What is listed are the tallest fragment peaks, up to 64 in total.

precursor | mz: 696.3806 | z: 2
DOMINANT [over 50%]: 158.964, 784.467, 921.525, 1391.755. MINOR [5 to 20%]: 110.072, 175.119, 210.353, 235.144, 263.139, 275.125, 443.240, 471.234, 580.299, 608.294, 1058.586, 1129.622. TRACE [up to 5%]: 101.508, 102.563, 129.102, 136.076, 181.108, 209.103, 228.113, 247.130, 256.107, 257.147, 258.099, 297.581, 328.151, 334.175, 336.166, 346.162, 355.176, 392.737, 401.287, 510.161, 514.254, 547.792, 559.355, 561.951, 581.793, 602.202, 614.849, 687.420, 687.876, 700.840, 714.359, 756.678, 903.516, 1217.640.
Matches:
1) YVAHHPQASIIR (confidence 99%)
Chemical formula: C63H98N20O16
Calculated mass: 1390.7470 Da
Bond coverage: 9 of 11
Protein match: Uncharacterized protein (NCAV_0607, A0A2K5AQ86)
Species: Candidatus Nitrosocaldus
Ion assignments: imm(H) at 110.072 | imm(Y) at 136.076 | y(1) at 175.119 | internal AH-CO at 181.108 | internal AH at 209.103 | a(2) at 235.144 | internal HH-CO at 247.130 | b(2) at 263.139 | internal HH at 275.125 | b(3) at 334.175 | internal AHH at 346.162 | y(7)²⁺ at 392.737 | y(3) at 401.287 | a(4) at 443.240 | b(4) at 471.234 | y(5) at 559.355 | a(5) at 580.299 | b(5) at 608.294 | y(11)²⁺ at 614.849 | y(6) at 687.420 | y(7) at 784.467 | y(8)-H2O at 903.516 | y(8) at 921.525 | y(9) at 1058.586 | y(10) at 1129.622 | b(11) at 1217.640 | precursor at 1391.755

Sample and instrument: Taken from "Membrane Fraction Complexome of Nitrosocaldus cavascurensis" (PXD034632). Organism(s): Candidatus Nitrosocaldus cavascurensis. Experimental condition: material: cell membrane fraction; medium: freshwater medium with 1 mM ammonium chloride and 1 mM pyruvate; setting: bioreactor batch culture at 68 °C, pH 7.0; extract: n-dodecyl-beta-D-maltoside solubilized membrane proteins, blue-native PAGE gel bands. The protein sample was treated with trypsin for digestion. Measured on Q Exactive HF. These are deconvoluted peaks, so an ion of higher charge, the precursor included, can appear at its 1+ m/z.